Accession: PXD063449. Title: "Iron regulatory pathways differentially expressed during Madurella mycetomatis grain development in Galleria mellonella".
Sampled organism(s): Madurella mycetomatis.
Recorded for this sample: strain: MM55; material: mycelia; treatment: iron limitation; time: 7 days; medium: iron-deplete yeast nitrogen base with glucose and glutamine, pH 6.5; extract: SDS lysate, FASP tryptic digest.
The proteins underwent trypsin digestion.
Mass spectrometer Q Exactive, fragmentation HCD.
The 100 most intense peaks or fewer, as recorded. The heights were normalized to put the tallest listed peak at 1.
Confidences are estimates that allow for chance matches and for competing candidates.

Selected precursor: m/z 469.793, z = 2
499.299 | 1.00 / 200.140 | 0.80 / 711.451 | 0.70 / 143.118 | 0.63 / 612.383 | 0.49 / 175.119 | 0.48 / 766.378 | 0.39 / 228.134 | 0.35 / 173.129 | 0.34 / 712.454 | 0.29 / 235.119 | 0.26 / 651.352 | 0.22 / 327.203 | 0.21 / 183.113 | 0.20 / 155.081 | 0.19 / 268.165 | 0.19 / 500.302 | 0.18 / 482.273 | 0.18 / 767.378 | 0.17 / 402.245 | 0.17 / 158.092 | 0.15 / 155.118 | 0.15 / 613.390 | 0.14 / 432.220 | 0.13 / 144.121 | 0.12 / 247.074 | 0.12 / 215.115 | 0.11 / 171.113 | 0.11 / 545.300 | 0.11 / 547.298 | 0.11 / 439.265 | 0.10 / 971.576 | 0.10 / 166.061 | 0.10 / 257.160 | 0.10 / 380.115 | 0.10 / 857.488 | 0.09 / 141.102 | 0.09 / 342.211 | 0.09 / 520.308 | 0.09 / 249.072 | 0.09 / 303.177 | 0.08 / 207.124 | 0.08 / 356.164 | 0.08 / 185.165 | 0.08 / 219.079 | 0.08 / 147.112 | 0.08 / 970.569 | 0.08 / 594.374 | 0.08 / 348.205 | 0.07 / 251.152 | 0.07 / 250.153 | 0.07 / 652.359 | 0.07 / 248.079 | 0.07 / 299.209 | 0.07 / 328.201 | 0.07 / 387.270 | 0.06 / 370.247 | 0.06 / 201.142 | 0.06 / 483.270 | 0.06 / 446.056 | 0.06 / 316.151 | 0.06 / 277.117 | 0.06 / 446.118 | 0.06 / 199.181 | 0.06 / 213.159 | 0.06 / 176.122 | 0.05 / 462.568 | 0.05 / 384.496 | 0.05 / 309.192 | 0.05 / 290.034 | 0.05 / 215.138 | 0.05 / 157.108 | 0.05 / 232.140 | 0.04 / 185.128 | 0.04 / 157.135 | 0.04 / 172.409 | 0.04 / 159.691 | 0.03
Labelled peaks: internal GI-CO at 143.12, internal GI-CO iso1 at 144.12, internal PG at 155.08, y1-H2O at 157.11, y1-NH3 at 158.09, internal GI at 171.11, y1 at 175.12, y1 iso1 at 176.12, internal LV-CO at 185.17, a2 at 200.14, a2 iso1 at 201.14, internal LV at 213.16, y2-NH3 at 215.12, b2 at 228.13, y2 at 232.14, y5++ at 250.15, internal LPG at 268.17, a3 at 299.21, b3-H2O at 309.19, b3 at 327.20, y3-NH3 at 328.20, y4 at 402.25, y5-NH3 at 482.27, y5 at 499.30, y5 iso1 at 500.30, b5-NH3 at 520.31, y6 at 612.38, y6 iso1 at 613.39, y7 at 711.45, y7 iso1 at 712.45
Top hit: NLVLPGIGR
Assignment confidence: 99%
Modifications: none | Molecular formula: C42H75N13O11 | Share of listed intensity explained: 60% | Bond coverage: 6 of 8 | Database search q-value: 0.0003 | Source protein: NEDD8-activating enzyme E1 regulatory subunit (MMYC01_200230, A0A175WI39) | Protein positions: 60-68 | Precursor neutral mass: 937.571 Da